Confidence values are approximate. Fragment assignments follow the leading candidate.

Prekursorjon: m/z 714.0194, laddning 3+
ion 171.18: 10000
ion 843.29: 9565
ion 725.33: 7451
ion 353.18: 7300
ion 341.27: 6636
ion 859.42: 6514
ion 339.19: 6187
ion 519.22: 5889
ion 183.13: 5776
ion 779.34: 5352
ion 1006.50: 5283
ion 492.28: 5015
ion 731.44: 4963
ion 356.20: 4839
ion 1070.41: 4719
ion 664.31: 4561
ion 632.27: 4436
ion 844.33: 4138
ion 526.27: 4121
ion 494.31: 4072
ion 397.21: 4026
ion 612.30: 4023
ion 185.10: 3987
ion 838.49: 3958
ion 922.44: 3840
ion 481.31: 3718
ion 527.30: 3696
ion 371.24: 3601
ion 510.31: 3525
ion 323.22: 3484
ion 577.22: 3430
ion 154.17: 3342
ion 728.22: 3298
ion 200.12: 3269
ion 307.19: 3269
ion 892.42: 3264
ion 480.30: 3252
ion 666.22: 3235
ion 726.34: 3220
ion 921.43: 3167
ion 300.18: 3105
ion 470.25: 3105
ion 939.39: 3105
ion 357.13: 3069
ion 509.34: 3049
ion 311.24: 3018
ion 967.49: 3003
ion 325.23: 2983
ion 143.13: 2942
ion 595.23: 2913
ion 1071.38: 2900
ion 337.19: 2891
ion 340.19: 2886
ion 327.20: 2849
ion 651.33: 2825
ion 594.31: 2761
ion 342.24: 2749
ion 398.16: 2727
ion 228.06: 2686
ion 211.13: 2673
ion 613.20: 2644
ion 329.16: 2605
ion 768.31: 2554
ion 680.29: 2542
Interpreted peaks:
494.31	y4+
728.22	y6+ +SM[Oxidation]
843.29	y7+ +D
1070.41	y9+ +NL
211.13	b2+ +PL
397.21	b3+ +W
612.30	b5+ +SQ
725.33	b6+ +L
838.49	b7+ +L
200.12	y2-H2O+
594.31	b5-H2O+
595.23	b5-NH3+
183.13	a2+
726.34	b6+ M+1
844.33	y7+ M+1
1071.38	y9+ M+1
Sequences that fit:
1. PLWSQLLTMNLDSM[Oxidation]EFAK [firm, 99%]
Formula: C96H150N22O29S2
Cleavages seen: 9 of 17
Protein: HesA (hesA, Q9KJL3)
Position in protein: 216-233
Organism: Trichodesmium erythraeum
Precursor neutral mass: 2139.036 Da
Order taken from the database: P1-L2, S4-Q5, T8-M9, N10-L11, S13-M14, E15-K18

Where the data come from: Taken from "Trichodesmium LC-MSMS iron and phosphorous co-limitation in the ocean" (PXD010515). Origin (species): Trichodesmium erythraeum IMS101. Trichodesmium erythraeum IMS101 was grown under replete, iron-limited, phosphorus-limited and Fe/P co-limited conditions. Cell lines had been selected under 380 or 750 ppm CO2 for about 7 years. The study compares label-free proteomes across nutrient and CO2 treatments with three biological replicates each. Protein digestion was performed with trypsin. Recorded on Orbitrap Fusion. The fragment scans are low resolution (about ±0.5 m/z).